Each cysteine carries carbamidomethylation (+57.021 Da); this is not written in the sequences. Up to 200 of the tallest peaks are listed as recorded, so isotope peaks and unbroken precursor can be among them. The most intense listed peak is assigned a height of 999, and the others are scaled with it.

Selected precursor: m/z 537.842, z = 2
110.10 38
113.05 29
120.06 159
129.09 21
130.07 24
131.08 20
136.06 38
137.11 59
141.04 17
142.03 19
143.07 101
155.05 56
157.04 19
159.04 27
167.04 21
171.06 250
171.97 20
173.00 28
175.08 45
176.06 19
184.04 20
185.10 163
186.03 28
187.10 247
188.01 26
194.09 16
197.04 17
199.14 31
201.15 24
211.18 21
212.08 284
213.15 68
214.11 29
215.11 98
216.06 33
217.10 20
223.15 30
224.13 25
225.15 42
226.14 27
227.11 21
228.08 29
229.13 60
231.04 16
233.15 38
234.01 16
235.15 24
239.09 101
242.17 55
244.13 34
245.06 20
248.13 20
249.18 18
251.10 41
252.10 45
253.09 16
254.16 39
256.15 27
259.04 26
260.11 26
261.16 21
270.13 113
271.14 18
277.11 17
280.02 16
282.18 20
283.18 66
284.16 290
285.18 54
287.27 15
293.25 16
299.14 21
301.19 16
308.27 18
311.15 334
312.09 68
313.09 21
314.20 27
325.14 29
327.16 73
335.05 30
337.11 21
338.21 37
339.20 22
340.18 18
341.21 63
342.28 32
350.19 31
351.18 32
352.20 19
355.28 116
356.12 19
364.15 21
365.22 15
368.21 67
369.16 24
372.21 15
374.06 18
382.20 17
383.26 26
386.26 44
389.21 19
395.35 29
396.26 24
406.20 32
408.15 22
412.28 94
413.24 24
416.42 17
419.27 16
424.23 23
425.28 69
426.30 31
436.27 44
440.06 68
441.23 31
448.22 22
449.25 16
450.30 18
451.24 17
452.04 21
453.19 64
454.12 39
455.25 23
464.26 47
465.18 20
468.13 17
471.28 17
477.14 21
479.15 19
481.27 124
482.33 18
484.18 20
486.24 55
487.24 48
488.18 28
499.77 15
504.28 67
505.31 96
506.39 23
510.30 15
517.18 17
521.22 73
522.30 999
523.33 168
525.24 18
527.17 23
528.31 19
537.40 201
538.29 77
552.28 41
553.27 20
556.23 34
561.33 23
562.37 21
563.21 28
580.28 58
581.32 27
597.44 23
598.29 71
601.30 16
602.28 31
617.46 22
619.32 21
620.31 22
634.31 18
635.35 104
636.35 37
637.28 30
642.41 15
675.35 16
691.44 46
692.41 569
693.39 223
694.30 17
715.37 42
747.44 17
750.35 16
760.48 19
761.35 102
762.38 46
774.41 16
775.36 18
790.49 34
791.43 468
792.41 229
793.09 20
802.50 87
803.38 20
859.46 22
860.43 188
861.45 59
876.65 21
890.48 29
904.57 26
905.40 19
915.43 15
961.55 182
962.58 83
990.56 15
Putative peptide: IGIVGLPNVGK(+8.01)
ID confidence: 0.99
Mods: a heavy SILAC label on K11
Elemental formula: C43[13C]6H87N11[15N]2O13
Theoretical neutral mass: 1073.6688 Da
Explained intensity: 45%
Precursor neutral mass: 1073.669 Da
Peaks accounted for:
137.11 → y(1)-H2O
143.07 → a(2)
155.05 → y(1)
171.06 → b(2)
212.08 → y(2)
256.15 → a(3)
284.16 → b(3)
311.15 → y(3)
355.28 → a(4)
383.26 → b(4)
412.28 → a(5)
425.28 → y(4)
481.27 → y(10) 2+
505.31 → y(5)-NH3
506.39 → y(5)-NH3 iso1
522.30 → y(5)
523.33 → y(5) iso1
635.35 → y(6)
636.35 → y(6) iso1
692.41 → y(7)
693.39 → y(7) iso1
791.43 → y(8)
792.41 → y(8) iso1
904.57 → y(9)
905.40 → y(9) iso1
961.55 → y(10)
962.58 → y(10) iso1

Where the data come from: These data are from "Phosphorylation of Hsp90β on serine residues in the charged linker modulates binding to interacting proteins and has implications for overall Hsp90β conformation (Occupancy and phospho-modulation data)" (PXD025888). Organism of origin: Homo sapiens. What were the spectra measured on? Orbitrap Fusion. Expect fragment mass errors of up to 0.5 m/z.